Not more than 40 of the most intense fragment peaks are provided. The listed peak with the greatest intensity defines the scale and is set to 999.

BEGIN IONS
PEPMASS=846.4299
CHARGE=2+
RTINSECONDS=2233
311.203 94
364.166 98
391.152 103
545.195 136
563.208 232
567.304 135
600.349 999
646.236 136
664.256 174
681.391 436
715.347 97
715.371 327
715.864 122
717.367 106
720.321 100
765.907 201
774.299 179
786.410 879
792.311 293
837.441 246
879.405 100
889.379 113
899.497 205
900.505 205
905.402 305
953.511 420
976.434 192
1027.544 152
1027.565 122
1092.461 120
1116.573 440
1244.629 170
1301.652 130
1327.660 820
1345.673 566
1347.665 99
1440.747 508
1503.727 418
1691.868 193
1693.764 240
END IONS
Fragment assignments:
b8	681.391
b11 +SGQ	953.511
b12 +Y	1116.573
b13 +Q	1244.629
b14 +T	1345.673
b14-18	1327.660
b15-18	1440.747
p-18^2	837.441
p	1691.868
Interpretation: APGLVSGVSGQYQTLASG (confidence 75%)

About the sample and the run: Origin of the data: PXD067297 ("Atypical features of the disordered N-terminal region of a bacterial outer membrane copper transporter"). Sample from Caulobacter vibrioides NA1000. Protease: trypsin. Mass spectrometer used: timsTOF Pro.